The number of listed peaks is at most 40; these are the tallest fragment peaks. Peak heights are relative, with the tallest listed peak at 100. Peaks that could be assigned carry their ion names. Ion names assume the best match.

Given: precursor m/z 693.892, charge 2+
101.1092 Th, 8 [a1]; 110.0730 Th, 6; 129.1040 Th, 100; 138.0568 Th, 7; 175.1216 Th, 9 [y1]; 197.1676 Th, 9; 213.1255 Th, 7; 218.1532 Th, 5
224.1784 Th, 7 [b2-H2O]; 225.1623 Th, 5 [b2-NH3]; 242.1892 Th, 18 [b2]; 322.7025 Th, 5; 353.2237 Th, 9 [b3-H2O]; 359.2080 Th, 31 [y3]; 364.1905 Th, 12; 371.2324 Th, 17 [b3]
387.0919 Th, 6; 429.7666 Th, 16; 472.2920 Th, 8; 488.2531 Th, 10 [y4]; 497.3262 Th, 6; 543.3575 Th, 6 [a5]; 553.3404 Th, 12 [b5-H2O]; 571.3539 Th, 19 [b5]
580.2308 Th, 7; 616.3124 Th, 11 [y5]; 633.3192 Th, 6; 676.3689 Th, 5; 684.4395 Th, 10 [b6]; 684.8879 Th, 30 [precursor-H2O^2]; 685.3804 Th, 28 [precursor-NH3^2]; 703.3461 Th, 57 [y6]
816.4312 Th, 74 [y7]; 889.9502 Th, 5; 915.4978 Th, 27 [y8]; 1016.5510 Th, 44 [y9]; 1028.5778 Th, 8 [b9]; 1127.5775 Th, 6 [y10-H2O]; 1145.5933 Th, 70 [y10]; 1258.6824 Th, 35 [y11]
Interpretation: KLETVLSQEPSR
Probability: 99%
Modified residues: none
Elemental formula: C59H103N17O21
Matched intensity: 73%
Precursor neutral mass: 1385.769 Da
Order not shown by the fragments: P10-S11

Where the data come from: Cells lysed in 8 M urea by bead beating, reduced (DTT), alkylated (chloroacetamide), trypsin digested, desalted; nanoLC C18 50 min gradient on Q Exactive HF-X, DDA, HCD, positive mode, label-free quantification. Conditions of this sample: material: bacterial cells; medium: meat simulation medium; time: exponential growth phase. The sample was digested using trypsin. Note that the data were acquired on Q Exactive HF-X with HCD fragmentation.